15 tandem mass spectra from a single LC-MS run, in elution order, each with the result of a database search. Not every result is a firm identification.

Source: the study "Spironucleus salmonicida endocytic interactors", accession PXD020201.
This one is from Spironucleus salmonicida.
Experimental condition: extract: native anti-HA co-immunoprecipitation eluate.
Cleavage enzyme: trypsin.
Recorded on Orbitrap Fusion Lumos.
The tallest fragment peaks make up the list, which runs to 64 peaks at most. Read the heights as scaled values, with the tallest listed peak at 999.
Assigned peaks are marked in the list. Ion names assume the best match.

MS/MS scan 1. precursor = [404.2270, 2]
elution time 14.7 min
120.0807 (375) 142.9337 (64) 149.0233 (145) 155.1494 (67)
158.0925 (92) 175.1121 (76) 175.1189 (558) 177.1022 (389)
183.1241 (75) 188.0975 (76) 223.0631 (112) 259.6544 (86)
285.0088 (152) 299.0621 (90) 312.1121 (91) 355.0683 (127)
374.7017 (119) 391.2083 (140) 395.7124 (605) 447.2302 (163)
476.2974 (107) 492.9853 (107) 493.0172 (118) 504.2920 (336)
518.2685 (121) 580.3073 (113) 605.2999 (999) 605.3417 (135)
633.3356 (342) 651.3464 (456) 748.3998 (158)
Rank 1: unidentified

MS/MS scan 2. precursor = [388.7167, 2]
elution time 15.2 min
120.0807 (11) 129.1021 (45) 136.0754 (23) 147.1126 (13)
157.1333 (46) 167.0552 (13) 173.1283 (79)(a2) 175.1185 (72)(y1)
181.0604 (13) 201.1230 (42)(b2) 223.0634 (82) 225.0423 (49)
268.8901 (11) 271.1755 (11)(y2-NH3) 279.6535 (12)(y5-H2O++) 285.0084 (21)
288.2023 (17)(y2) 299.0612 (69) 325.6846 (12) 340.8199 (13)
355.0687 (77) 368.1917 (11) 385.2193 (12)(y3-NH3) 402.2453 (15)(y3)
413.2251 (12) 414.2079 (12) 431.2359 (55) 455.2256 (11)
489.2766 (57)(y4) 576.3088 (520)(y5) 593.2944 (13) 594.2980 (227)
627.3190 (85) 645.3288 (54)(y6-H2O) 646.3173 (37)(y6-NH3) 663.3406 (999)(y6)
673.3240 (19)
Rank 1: ISSSNLR
Est. probability: 98%
Molecular formula: C31H57N11O12
Mass error: +0.0 ppm
Intensity explained: 67%
Backbone bonds with an ion: 6 of 6
Residues the ladder does not order: none

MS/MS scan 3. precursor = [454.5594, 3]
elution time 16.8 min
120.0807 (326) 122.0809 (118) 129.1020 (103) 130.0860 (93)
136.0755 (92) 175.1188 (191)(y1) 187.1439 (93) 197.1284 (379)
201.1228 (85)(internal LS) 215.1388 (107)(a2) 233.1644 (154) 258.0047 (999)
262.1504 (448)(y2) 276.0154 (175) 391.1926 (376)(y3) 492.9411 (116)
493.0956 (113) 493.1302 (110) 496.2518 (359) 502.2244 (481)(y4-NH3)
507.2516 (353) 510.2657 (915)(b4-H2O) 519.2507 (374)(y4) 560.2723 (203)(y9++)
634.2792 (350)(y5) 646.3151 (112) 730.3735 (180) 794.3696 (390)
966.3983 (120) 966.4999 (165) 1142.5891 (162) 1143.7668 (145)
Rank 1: ELERLSDQESR
Est. probability: 99%
Molecular formula: C54H92N18O23
Mass error: -1.4 ppm
Intensity explained: 42%
Backbone bonds with an ion: 6 of 10
Residues the ladder does not order: E1-L2, E3-S6

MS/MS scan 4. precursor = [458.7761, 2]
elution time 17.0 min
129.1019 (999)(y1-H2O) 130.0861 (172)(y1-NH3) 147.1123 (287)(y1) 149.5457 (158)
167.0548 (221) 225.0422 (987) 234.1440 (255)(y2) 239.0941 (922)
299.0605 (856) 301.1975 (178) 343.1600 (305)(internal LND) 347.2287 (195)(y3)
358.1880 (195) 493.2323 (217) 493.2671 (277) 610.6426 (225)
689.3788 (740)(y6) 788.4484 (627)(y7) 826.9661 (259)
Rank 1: KVLNDLSK
Est. probability: 95%
Molecular formula: C40H73N11O13
Mass error: -1.4 ppm
Intensity explained: 44%
Backbone bonds with an ion: 5 of 7
Residues the ladder does not order: L3-D5

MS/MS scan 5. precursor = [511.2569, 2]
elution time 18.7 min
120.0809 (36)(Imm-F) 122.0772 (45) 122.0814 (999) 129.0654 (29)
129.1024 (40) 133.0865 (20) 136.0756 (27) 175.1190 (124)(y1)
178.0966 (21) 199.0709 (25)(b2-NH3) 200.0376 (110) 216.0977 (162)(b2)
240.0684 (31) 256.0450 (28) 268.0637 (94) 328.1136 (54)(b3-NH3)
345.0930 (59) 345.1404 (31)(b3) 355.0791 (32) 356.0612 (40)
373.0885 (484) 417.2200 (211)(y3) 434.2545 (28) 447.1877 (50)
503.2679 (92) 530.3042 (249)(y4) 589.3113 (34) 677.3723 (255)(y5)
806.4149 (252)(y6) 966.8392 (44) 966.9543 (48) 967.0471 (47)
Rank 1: TNEFINQR
Est. probability: 95%
Molecular formula: C43H68N14O15
Mass error: +0.4 ppm
Intensity explained: 37%
Backbone bonds with an ion: 5 of 7
Residues the ladder does not order: T1-N2, N6-Q7

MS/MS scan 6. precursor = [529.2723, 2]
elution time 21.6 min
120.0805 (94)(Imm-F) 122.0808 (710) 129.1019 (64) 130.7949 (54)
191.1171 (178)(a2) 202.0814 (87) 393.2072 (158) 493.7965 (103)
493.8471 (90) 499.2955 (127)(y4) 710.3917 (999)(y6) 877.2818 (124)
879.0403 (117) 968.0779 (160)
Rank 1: AFEPNPNLR
Est. probability: 50%

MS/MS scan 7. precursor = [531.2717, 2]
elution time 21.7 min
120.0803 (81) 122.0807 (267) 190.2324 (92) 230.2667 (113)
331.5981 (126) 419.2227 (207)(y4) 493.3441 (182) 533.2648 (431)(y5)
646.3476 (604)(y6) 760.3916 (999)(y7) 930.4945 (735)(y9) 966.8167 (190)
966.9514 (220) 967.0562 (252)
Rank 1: MGINLNSQGK
Est. probability: 95%
Molecular formula: C43H76N14O15S
Mass error: -4.4 ppm
Intensity explained: 66%
Backbone bonds with an ion: 5 of 9
Residues the ladder does not order: G2-I3, S7-K10

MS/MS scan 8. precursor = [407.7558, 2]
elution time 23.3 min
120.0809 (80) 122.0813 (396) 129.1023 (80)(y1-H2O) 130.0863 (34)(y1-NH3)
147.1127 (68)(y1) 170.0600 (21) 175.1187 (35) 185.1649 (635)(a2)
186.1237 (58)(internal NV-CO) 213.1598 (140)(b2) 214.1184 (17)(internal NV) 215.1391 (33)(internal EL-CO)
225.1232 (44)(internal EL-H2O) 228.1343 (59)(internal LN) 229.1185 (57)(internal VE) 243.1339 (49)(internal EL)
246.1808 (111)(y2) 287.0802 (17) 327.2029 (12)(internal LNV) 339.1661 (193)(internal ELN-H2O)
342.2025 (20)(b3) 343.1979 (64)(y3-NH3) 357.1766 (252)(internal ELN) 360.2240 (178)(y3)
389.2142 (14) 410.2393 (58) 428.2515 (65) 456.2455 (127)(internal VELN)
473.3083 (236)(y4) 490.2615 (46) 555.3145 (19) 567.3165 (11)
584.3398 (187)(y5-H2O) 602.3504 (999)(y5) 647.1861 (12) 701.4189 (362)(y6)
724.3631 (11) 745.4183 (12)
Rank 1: LVELNVK
Est. probability: 98%
Molecular formula: C37H67N9O11
Mass error: +1.3 ppm
Intensity explained: 83%
Backbone bonds with an ion: 6 of 6
Residues the ladder does not order: none

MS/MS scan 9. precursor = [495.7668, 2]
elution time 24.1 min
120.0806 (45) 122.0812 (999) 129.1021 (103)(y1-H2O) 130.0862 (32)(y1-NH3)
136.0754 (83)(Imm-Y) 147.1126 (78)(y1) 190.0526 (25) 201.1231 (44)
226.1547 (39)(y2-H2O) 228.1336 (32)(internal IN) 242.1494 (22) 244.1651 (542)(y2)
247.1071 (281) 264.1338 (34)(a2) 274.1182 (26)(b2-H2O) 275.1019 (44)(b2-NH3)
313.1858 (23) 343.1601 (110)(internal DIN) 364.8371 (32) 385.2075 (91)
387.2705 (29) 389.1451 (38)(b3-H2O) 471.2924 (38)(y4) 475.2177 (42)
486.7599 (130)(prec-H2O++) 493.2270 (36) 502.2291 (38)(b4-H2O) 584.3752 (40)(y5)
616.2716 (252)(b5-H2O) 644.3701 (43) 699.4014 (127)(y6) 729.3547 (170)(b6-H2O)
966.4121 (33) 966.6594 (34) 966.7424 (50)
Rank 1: QYDINIPK
Est. probability: 98%
Molecular formula: C45H71N11O14
Mass error: +0.9 ppm
Intensity explained: 52%
Backbone bonds with an ion: 5 of 7
Residues the ladder does not order: Q1-Y2, N5-I6

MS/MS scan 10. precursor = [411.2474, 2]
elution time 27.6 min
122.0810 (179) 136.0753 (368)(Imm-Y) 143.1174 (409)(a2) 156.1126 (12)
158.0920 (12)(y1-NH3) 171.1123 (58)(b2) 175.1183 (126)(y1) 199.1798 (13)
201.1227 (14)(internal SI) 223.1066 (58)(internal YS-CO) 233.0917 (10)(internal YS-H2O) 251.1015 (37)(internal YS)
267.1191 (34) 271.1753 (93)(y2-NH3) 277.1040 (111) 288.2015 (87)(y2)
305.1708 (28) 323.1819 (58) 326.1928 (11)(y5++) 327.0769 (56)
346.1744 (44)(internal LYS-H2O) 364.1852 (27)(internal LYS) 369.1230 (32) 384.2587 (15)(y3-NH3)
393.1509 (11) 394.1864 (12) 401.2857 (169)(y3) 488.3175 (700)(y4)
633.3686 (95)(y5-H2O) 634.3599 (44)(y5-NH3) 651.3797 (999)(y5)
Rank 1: GLYSIIR
Est. probability: 90%
Molecular formula: C38H64N10O10
Mass error: -0.5 ppm
Intensity explained: 86%
Backbone bonds with an ion: 5 of 6
Residues the ladder does not order: G1-L2

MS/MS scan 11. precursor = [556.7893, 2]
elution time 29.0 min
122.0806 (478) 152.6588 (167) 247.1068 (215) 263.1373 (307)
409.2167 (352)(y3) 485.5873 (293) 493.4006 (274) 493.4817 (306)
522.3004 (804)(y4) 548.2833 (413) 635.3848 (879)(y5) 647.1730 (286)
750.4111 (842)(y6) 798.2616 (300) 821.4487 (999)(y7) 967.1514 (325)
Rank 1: QYADLIFSR
Est. probability: 98%
Molecular formula: C51H77N13O15
Mass error: -1.9 ppm
Intensity explained: 54%
Backbone bonds with an ion: 5 of 8
Residues the ladder does not order: Q1-Y2, F7-R9

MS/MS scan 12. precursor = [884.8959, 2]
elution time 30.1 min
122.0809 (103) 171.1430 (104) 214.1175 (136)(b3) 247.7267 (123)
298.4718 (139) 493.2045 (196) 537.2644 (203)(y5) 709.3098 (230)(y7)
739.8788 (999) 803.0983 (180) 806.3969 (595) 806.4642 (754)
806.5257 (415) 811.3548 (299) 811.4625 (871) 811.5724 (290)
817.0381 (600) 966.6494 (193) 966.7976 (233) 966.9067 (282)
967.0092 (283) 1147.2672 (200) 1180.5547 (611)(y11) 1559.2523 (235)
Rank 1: AAAMDEPNFIGDFGGEK
Est. probability: 90%
Molecular formula: C77H113N19O27S
Mass error: -0.1 ppm
Intensity explained: 14%
Backbone bonds with an ion: 4 of 16
Residues the ladder does not order: M4-E6, P7-I10, G11-D12, F13-K17

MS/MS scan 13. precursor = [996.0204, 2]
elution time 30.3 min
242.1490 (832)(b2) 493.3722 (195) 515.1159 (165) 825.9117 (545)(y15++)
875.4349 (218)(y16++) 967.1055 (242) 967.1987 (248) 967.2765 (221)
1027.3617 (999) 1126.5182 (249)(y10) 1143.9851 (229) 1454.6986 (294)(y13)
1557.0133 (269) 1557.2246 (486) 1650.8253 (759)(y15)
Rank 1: LQVPVSQLSDEDLYSVAK
Est. probability: 60%

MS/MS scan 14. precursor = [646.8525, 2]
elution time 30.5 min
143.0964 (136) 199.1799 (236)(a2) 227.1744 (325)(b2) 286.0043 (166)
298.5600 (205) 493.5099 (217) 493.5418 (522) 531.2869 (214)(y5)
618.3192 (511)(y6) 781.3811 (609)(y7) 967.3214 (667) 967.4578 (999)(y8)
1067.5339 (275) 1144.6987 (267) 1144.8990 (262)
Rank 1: LLVWYSGPTTR
Est. probability: 99%
Molecular formula: C61H93N15O16
Mass error: -1.6 ppm
Intensity explained: 52%
Backbone bonds with an ion: 5 of 10
Residues the ladder does not order: G7-R11

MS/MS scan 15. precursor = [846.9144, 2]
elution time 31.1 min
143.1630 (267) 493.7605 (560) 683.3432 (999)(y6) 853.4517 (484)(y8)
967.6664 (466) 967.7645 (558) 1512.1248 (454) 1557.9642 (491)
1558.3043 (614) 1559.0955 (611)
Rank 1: VSLDDFYGLPENAPR
Est. probability: 60%